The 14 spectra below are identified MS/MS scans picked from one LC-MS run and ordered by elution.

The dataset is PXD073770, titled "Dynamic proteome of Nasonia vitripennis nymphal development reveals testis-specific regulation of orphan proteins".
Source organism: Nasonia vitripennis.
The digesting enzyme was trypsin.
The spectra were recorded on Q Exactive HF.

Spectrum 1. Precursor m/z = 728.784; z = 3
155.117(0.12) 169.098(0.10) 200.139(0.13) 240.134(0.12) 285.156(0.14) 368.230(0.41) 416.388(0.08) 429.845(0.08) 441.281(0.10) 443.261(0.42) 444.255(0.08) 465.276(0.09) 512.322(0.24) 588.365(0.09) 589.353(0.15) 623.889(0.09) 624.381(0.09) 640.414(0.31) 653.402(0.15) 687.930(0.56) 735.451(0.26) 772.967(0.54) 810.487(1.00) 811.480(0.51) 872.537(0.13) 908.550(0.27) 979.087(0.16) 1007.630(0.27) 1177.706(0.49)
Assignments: y(4) = 443.261, y(8) = 810.487, y(12) = 1177.706, y(12)(2+) = 589.353, y(13)(2+) = 653.402, y(16)(2+) = 772.967, y(18)(2+) = 872.537, y(21)(2+) = 979.087, b(5) = 441.281, b(6) = 512.322, b(7) = 640.414, b(11) = 1007.630, b(13)(2+) = 588.365, b(14)(2+) = 623.889, b(15)(2+) = 687.930, int. PA = 169.098, int. AK = 200.139, int. PAA = 240.134, int. AAAA = 285.156, int. AAKP = 368.230
Likeliest peptide: KVAAAAKPAAKPAAKPAAKPAQK (0.90)
Modifications: none
Intensity explained: 78%
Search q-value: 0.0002
From protein: Large ribosomal subunit protein uL23 N-terminal domain-containing protein (100119686, A0A7M7M2D1)
Position in protein: 57-79
Taxon: Nasonia vitripennis
Precursor neutral mass: 2183.330 Da
Order not fixed by the main ion series: K1-V2, P8-A10, P12-A13, P16-K19, P20-K23

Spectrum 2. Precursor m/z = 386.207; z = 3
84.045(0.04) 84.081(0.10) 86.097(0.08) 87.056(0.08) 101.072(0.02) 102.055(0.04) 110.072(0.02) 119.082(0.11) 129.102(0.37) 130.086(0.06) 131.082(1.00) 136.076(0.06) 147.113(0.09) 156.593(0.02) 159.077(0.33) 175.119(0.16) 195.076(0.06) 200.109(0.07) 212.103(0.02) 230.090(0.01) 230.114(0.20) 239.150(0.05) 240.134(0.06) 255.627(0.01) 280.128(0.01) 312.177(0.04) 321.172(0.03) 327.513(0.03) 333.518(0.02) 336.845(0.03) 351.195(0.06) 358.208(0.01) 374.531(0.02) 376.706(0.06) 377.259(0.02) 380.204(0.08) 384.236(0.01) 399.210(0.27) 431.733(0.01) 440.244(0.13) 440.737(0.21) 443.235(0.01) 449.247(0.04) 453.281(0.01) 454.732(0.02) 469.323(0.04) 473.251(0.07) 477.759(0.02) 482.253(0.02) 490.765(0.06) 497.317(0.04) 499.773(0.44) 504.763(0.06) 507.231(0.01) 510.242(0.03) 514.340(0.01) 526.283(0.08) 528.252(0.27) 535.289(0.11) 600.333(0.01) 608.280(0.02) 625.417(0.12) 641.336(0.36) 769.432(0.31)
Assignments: y(1) = 175.119, y(2) = 312.177, y(2)(2+) = 156.593, y(3) = 399.210, y(3)(2+) = 200.109, y(4) = 528.252, y(5) = 641.336, y(5)(2+) = 321.172, y(6) = 769.432, y(7)(2+) = 449.247, y(8)(2+) = 499.773, y(8)(3+) = 333.518, y(9)(2+) = 535.289, b(2) = 159.077, y(4)-H2O = 510.242, y(4)-H2O(2+) = 255.627, y(6)-NH3(2+) = 376.706, y(7)-H2O(2+) = 440.244, y(7)-NH3(2+) = 440.737, y(8)-H2O(2+) = 490.765, y(9)-H2O(2+) = 526.283, a(2) = 131.082, precursor-H2O(3+) = 380.204, int. TQ-H2O = 212.103, int. TQ = 230.114, int. TQK = 358.208, immonium E-H2O = 84.045, immonium K-NH3 = 84.081, immonium L/I = 86.097, immonium Q = 101.072, immonium E = 102.055, immonium H = 110.072
Likeliest peptide: SATQKLESHR (0.99)
Modifications: none
Intensity explained: 74%
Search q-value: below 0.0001
Precursor neutral mass: 1155.599 Da
Order not fixed by the main ion series: none

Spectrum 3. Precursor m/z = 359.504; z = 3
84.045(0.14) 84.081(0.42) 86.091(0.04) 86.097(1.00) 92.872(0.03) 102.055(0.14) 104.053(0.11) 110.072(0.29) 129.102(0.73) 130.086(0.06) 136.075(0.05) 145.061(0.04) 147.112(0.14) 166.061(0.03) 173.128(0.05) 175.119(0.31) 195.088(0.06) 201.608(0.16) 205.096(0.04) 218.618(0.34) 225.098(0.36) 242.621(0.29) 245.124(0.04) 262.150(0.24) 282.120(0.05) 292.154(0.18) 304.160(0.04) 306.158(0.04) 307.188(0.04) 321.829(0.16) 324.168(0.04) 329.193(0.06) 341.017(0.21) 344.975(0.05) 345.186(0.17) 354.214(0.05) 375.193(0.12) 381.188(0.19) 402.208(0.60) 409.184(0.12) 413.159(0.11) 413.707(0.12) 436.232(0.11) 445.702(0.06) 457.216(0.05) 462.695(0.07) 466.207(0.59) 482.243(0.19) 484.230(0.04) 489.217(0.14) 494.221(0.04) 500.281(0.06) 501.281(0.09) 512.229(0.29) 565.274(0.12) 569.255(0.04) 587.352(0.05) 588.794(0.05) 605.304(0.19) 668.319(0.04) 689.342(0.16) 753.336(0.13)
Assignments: y(1) = 175.119, y(2) = 262.150, y(3) = 409.184, y(3)(2+) = 205.096, y(4) = 466.207, y(5) = 565.274, y(7) = 753.336, y(8)(2+) = 445.702, y(9)(2+) = 489.217, b(3) = 324.168, b(4) = 381.188, b(5) = 512.229, b(7) = 668.319, y(2)-NH3 = 245.124, y(3)-CH4SO = 345.186, y(4)-CH4SO = 402.208, y(5)-CH4SO = 501.281, y(7)-CH4SO = 689.342, y(9)-CH4SO(2+) = 457.216, b(5)-H2O = 494.221, a(5) = 484.230, int. SHG = 282.120, int. SHGM = 413.159, immonium M = 104.053, immonium H = 110.072
Likeliest peptide: VSHGMVGM[+15.9949]SR (0.99)
Modifications: oxidation on M8
Intensity explained: 41%
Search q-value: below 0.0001
Precursor neutral mass: 1075.490 Da
Order not fixed by the main ion series: none

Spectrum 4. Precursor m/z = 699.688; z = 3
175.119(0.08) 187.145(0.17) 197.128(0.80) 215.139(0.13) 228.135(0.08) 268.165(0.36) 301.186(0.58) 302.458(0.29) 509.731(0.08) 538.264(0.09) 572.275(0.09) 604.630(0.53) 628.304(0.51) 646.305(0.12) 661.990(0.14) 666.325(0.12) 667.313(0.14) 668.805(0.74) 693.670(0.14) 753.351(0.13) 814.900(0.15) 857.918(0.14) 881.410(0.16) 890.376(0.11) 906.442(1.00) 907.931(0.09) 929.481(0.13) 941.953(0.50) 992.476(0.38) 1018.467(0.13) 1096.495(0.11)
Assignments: y(3) = 301.186, y(6) = 646.305, y(8) = 890.376, y(9) = 1018.467, y(9)(2+) = 509.731, y(16)(2+) = 857.918, y(17)(2+) = 906.442, y(17)(3+) = 604.630, y(18)(2+) = 941.953, y(19)(2+) = 992.476, y(19)(3+) = 661.990, b(2) = 215.139, y(6)-H2O = 628.304, b(2)-H2O = 197.128, b(3)-H2O = 268.165, a(2) = 187.145, precursor-H2O(3+) = 693.670
Likeliest peptide: ITAPSHSSAVKKEDETDGPK (0.90)
Modifications: none
Intensity explained: 71%
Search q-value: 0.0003
From protein: Poly [ADP-ribose] polymerase (A0A7M7GCP0)
Position in protein: 353-372
Taxon: Nasonia vitripennis
Precursor neutral mass: 2096.042 Da
Order not fixed by the main ion series: S5-K11, E13-D14, E15-D17, G18-K20
Likely also present: AAGRGDSQSSSSQQSQSEFR, 3+, precursor 700.65. Ions: y(1) = 175.119, y(4) = 538.264, y(5) = 666.325, y(6) = 753.351, y(7) = 881.410, y(9) = 1096.495

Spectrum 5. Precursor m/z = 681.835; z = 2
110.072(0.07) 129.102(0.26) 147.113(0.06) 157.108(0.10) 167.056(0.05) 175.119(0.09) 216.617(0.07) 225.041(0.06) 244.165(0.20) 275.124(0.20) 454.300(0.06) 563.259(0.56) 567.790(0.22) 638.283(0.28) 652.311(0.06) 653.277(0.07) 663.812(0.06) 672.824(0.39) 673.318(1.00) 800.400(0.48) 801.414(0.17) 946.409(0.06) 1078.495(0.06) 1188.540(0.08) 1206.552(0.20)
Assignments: y(1) = 175.119, y(7) = 800.400, y(9) = 1078.495, y(10) = 1206.552, b(4) = 563.259, b(7) = 946.409, b(10) = 1188.540, y(1)-H2O = 157.108, precursor-H2O(2+) = 672.824, precursor-NH3(2+) = 673.318
Likeliest peptide: RQYDGYYKGGR (0.90)
Modifications: none
Intensity explained: 61%
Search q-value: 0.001
Precursor neutral mass: 1361.655 Da
Order not fixed by the main ion series: Y3-D4, G5-Y7, K8-G10

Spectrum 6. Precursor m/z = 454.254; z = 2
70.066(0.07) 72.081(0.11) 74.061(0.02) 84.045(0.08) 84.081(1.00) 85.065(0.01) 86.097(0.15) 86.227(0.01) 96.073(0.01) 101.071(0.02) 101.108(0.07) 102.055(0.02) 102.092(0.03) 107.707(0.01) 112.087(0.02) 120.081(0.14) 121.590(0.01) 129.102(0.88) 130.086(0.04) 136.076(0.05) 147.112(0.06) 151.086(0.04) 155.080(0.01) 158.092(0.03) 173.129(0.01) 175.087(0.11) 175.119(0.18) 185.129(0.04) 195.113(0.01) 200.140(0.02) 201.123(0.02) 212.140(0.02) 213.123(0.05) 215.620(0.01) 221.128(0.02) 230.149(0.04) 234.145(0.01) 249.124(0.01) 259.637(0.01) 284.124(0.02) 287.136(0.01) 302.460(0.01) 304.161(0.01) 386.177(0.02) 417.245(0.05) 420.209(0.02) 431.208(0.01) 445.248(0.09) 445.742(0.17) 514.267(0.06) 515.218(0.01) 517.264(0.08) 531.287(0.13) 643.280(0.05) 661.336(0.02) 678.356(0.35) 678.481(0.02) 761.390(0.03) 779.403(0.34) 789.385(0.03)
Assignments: y(1) = 175.119, y(2) = 304.161, y(3) = 417.245, y(4) = 531.287, y(5) = 678.356, y(6) = 779.403, b(2) = 230.149, y(1)-NH3 = 158.092, y(2)-NH3 = 287.136, y(6)-H2O = 761.390, b(2)-H2O = 212.140, b(2)-NH3 = 213.123, a(1) = 101.108, precursor-H2O(2+) = 445.248, precursor-NH3(2+) = 445.742, immonium T = 74.061, immonium E-H2O = 84.045, immonium K-NH3 = 84.081, immonium L/I = 86.097, immonium E = 102.055, immonium R-NH3 = 112.087, immonium F = 120.081
Likeliest peptide: KTFNLER (0.99)
Modifications: none
Intensity explained: 60%
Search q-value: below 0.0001
From protein: Phosphoribosylformylglycinamidine synthase (A0A7M7QV66)
Position in protein: 636-642
Taxon: Nasonia vitripennis
Precursor neutral mass: 906.493 Da
Order not fixed by the main ion series: none

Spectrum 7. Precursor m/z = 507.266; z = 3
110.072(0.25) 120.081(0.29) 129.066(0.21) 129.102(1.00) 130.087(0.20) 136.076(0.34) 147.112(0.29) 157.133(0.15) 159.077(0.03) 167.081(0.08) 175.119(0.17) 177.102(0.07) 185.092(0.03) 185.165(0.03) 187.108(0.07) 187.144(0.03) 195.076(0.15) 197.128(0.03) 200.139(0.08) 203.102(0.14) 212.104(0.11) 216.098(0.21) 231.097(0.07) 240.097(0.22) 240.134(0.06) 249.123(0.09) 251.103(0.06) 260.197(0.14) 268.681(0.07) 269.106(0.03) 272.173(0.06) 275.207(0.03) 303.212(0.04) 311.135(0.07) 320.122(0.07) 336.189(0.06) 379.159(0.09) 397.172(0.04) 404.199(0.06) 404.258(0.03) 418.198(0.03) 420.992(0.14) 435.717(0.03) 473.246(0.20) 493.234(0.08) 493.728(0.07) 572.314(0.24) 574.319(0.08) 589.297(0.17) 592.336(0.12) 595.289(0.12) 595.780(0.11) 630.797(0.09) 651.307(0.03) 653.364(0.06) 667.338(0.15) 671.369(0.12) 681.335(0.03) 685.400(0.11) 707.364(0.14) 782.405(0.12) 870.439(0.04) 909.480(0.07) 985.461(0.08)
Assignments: y(1) = 175.119, y(2) = 272.173, y(4) = 473.246, y(5) = 572.314, y(6) = 685.400, y(10)(2+) = 589.297, b(2) = 129.066, b(8)(2+) = 418.198, b(3)-H2O = 212.104, immonium H = 110.072
Likeliest peptide: AGTIHMSHLVSNPR (0.99)
Modifications: none
Intensity explained: 20%
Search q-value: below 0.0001
From protein: Inositol 2-dehydrogenase (100120331, A0A7M7HEE9)
Position in protein: 55-68
Taxon: Nasonia vitripennis
Precursor neutral mass: 1518.776 Da
Order not fixed by the main ion series: A1-G2, T3-I4, H5-H8, S11-N12

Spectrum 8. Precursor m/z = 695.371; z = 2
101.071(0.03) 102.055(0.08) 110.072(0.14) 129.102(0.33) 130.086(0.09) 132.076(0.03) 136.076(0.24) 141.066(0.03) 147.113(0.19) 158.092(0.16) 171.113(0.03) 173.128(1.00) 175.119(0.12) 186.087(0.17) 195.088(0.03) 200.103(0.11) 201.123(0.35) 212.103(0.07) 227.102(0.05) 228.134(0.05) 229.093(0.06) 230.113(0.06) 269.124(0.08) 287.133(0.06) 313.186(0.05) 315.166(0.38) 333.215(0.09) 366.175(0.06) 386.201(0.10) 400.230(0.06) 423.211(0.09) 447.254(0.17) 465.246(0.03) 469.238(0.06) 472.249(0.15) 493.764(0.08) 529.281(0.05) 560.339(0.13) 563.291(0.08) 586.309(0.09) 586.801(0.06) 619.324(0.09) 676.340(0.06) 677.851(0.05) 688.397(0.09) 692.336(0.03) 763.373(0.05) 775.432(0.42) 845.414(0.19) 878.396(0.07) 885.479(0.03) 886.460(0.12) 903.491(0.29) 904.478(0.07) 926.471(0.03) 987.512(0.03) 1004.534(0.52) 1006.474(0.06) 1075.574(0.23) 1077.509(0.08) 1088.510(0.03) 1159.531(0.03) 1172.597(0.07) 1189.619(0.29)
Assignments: y(1) = 147.113, y(3) = 333.215, y(4) = 447.254, y(5) = 560.339, y(6) = 688.397, y(7) = 775.432, y(8) = 903.491, y(9) = 1004.534, y(10) = 1075.574, y(11) = 1189.619, b(2) = 201.123, b(3) = 315.166, b(4) = 386.201, y(1)-H2O = 129.102, y(1)-NH3 = 130.086, y(8)-H2O = 885.479, y(8)-NH3 = 886.460, y(9)-NH3 = 987.512, y(9)-H2O(2+) = 493.764, y(10)-H2O(2+) = 529.281, y(11)-NH3 = 1172.597, y(11)-H2O(2+) = 586.309, y(11)-NH3(2+) = 586.801, b(5)-H2O = 469.238, a(2) = 173.128, int. NA-CO = 158.092, int. NA = 186.087, int. TQ-H2O = 212.103, int. IN = 228.134, int. TQ = 230.113, int. NAT-H2O = 269.124, int. NAT = 287.133, immonium Q = 101.071
Likeliest peptide: SINATQSQLNSVK (0.99)
Modifications: none
Intensity explained: 72%
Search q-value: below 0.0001
From protein: Tubulin-specific chaperone D (A0A7M7Q0G9)
Position in protein: 1044-1056
Taxon: Nasonia vitripennis
Precursor neutral mass: 1388.727 Da
Order not fixed by the main ion series: S1-I2, S11-V12

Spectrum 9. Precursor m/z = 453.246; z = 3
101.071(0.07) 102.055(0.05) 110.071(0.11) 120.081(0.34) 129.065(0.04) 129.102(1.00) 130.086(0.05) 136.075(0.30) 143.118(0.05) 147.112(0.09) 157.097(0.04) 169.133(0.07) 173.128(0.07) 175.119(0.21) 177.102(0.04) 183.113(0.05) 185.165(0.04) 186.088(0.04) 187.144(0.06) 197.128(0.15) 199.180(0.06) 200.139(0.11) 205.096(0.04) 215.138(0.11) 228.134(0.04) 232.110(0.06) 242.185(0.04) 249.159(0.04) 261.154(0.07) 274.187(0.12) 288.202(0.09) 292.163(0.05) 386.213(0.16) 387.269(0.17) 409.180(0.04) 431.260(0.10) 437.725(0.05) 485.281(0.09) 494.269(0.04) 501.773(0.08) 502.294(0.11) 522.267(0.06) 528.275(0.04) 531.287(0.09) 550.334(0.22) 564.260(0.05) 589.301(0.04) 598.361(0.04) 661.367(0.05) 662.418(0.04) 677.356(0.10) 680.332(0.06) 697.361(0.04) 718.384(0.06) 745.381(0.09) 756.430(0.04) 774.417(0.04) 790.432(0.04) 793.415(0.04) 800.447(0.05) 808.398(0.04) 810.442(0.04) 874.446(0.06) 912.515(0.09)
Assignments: y(1) = 175.119, y(2) = 274.187, y(3) = 387.269, y(4) = 550.334, b(4) = 409.180, b(4)(2+) = 205.096, b(5) = 522.267, b(7) = 680.332, b(8) = 808.398, y(5)-NH3 = 661.367, y(6)-NH3 = 718.384, a(5) = 494.269, immonium Q = 101.071, immonium H = 110.071, immonium Y = 136.075
Likeliest peptide: VDHGLTGQYLVR (0.99)
Modifications: none
Intensity explained: 27%
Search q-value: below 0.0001
From protein: GTP-binding protein 1 (A0A7M7Q4S4)
Position in protein: 109-120
Taxon: Nasonia vitripennis
Precursor neutral mass: 1356.716 Da
Order not fixed by the main ion series: V1-G4, T6-G7

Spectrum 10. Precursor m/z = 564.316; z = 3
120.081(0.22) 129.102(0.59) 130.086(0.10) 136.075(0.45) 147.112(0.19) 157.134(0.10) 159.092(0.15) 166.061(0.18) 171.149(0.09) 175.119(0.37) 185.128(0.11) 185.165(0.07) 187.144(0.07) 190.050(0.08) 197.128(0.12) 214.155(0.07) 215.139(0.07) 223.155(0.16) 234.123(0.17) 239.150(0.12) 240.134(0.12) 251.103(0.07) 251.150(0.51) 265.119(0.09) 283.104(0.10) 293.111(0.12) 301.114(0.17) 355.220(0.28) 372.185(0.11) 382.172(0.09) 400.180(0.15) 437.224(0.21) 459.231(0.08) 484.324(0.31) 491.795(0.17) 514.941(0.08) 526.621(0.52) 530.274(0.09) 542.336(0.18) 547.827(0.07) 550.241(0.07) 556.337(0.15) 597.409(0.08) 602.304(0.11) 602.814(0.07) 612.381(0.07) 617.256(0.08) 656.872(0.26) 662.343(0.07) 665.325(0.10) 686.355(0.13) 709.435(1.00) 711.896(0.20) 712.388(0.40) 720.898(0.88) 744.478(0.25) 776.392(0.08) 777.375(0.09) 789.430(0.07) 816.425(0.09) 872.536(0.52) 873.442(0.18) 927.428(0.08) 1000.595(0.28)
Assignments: y(1) = 175.119, y(9)(2+) = 542.336, y(11)(2+) = 656.872, y(12)(2+) = 720.898, y(13)(2+) = 789.430, y(13)(3+) = 526.621, b(2) = 251.150, y(12)-H2O(2+) = 711.896, y(12)-NH3(2+) = 712.388, a(2) = 223.155, int. NDVA = 400.180
Likeliest peptide: LHQNDVAINELIRR (0.90)
Modifications: none
Intensity explained: 30%
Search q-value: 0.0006
From protein: 26S proteasome non-ATPase regulatory subunit 7 (100114199, A0A7M7H5H6)
Position in protein: 104-117
Taxon: Nasonia vitripennis
Precursor neutral mass: 1689.926 Da
Order not fixed by the main ion series: N4-D5, V6-R13
Likely also present: KQQFLPVIR, 2+, precursor 564.85. Ions: y(4) = 484.324, y(5) = 597.409, y(6) = 744.478, y(7) = 872.536, y(8) = 1000.595

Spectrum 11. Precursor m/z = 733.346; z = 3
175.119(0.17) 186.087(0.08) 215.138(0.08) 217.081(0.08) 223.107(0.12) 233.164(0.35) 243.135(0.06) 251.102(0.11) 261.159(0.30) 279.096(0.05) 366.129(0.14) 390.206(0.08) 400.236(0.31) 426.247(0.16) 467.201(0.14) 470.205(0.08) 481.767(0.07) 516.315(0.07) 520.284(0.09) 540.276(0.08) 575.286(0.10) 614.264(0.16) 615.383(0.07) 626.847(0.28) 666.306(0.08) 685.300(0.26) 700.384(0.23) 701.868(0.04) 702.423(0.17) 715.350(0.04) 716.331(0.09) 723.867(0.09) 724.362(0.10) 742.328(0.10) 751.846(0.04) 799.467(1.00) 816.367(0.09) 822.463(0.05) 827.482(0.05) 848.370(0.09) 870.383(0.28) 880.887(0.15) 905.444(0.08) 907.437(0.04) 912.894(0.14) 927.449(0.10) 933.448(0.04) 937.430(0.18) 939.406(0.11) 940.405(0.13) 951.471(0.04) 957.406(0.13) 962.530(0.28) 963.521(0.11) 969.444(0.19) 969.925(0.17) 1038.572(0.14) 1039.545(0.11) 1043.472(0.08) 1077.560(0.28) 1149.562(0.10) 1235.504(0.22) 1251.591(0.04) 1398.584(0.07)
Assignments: y(4) = 516.315, y(5) = 615.383, y(6) = 702.423, y(7) = 799.467, y(7)(2+) = 400.236, y(8) = 962.530, y(8)(2+) = 481.767, y(9) = 1077.560, b(4) = 467.201, b(5) = 614.264, b(6) = 685.300, b(7) = 742.328, b(8) = 870.383, b(9) = 957.406, b(11) = 1235.504, b(12) = 1398.584, b(9)-H2O = 939.406, b(9)-NH3 = 940.405, b(9)-H2O(2+) = 470.205, int. GQ = 186.087, int. SY-CO = 223.107, int. SY = 251.102, int. YD = 279.096, int. SYD = 366.129, int. PSVQQ = 540.276
Likeliest peptide: NSHQFAGQSYDYPSVQQLK via the M+1 peak (0.90)
Modifications: none
Intensity explained: 50%
Precursor neutral mass: 2197.016 Da (M+1 peak)
Order not fixed by the main ion series: N1-Q4, Q16-K19

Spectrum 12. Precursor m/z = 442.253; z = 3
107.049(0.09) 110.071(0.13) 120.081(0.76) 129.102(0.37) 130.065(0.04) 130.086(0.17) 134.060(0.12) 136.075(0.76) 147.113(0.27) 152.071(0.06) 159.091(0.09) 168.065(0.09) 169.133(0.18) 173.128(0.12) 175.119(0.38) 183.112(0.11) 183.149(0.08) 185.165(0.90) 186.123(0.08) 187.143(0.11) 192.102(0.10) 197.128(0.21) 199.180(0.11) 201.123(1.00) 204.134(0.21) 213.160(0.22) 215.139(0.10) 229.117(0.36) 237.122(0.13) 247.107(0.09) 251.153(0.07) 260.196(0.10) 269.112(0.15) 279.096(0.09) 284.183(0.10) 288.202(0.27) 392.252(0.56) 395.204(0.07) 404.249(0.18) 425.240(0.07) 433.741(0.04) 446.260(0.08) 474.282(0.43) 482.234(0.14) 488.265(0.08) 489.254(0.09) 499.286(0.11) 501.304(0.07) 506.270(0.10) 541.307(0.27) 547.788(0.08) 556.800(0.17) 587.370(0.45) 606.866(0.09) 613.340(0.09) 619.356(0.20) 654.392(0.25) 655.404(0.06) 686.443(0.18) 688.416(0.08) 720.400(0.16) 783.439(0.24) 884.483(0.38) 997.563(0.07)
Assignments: y(1) = 147.113, y(2) = 204.134, y(4) = 404.249, y(5) = 541.307, y(6) = 654.392, y(7) = 783.439, y(8) = 884.483, y(9) = 997.563, y(9)(2+) = 499.286, y(10)(2+) = 556.800, y(11)(2+) = 613.340, b(2) = 213.160, y(1)-H2O = 129.102, y(1)-NH3 = 130.086, y(2)-H2O = 186.123, y(8)-H2O(2+) = 433.741, a(2) = 185.165, int. HSLG = 395.204, immonium H = 110.071
Likeliest peptide: VLDLTELHSLGK (0.99)
Modifications: none
Intensity explained: 32%
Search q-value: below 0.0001
From protein: Ferritin (100122197, A0A7M7R1Q0)
Position in protein: 134-145
Taxon: Nasonia vitripennis
Precursor neutral mass: 1323.737 Da
Order not fixed by the main ion series: S9-L10

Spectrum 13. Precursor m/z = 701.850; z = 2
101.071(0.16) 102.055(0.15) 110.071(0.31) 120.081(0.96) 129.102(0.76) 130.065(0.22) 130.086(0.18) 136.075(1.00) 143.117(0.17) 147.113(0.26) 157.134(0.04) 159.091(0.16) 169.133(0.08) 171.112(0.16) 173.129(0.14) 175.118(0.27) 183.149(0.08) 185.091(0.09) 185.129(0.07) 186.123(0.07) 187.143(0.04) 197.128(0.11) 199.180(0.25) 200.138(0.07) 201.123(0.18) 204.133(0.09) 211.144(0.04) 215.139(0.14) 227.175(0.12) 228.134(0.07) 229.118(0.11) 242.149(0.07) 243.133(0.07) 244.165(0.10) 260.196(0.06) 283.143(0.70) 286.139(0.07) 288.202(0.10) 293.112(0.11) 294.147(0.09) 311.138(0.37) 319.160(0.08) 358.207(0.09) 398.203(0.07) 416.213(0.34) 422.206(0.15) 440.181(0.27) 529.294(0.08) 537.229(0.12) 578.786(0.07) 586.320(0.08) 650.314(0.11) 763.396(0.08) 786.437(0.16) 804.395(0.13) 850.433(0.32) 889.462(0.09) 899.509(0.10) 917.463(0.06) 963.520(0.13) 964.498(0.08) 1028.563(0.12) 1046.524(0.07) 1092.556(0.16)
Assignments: y(1) = 147.113, y(2) = 294.147, y(4) = 422.206, y(5) = 537.229, y(6) = 650.314, y(7) = 763.396, y(8) = 850.433, y(9) = 963.520, y(10) = 1092.556, b(2) = 311.138, b(3) = 440.181, y(1)-H2O = 129.102, y(1)-NH3 = 130.086, y(4)-CH4SO = 358.207, y(6)-CH4SO = 586.320, y(8)-CH4SO = 786.437, y(10)-CH4SO = 1028.563, a(2) = 283.143, int. IS-CO = 173.129, int. LI-CO = 199.180, int. IS = 201.123, int. EI-CO = 215.139, int. LI = 227.175, int. ID = 229.118, int. EI = 243.133, int. IDG = 286.139, int. YE = 293.112, immonium E = 102.055, immonium F = 120.081, immonium Y = 136.075
Likeliest peptide: FYEISLIDGAM[+15.9949]K (0.99)
Modifications: oxidation on M11
Intensity explained: 66%
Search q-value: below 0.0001
From protein: Vitellogenin domain-containing protein (A0A7M7G105)
Position in protein: 237-248
Taxon: Nasonia vitripennis
Precursor neutral mass: 1401.685 Da
Order not fixed by the main ion series: F1-Y2, G9-A10

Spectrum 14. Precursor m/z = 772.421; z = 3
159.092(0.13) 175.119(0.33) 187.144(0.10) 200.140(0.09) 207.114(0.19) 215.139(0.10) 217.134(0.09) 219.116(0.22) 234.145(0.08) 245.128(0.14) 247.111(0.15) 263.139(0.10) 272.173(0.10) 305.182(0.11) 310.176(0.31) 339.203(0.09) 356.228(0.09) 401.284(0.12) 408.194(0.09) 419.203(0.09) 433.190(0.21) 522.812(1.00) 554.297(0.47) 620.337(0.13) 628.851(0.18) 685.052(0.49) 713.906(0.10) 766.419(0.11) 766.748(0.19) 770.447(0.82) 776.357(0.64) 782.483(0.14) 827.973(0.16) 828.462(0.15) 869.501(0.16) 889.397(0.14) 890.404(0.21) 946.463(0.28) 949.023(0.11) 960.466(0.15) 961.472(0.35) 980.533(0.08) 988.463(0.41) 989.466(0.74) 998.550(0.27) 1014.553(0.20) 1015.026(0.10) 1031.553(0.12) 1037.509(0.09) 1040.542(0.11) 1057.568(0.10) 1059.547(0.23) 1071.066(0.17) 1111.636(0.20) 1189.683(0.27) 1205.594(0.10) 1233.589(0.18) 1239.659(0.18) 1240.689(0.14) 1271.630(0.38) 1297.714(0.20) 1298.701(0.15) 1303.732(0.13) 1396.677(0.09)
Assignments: y(1) = 175.119, y(3) = 401.284, y(9)(2+) = 522.812, y(11)(2+) = 628.851, y(13)(2+) = 713.906, y(14)(2+) = 770.447, y(17)(2+) = 949.023, y(18)(3+) = 685.052, b(3) = 419.203, b(6) = 776.357, b(8) = 946.463, b(9) = 1059.547, b(11) = 1271.630, b(19)(2+) = 1071.066, y(6)-NH3 = 782.483, y(11)-NH3 = 1239.659, y(11)-NH3(2+) = 620.337, a(9) = 1031.553, precursor-H2O(3+) = 766.419, precursor-NH3(3+) = 766.748
Likeliest peptide: FDREIDIGIPDSTGRLEILR (0.90)
Modifications: none
Intensity explained: 43%
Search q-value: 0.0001
From protein: vesicle-fusing ATPase (A0A7M7G6V3)
Position in protein: 361-380
Taxon: Nasonia vitripennis
Precursor neutral mass: 2314.241 Da
Order not fixed by the main ion series: F1-D2, E4-D6, P10-D11, S12-E17
Likely also present: M[+15.9949]VWIESPTNPLLK, 2+, precursor 772.41. Ions: b(2) = 247.111, b(3) = 433.190, y(9) = 998.550, y(10) = 1111.636, y(11) = 1297.714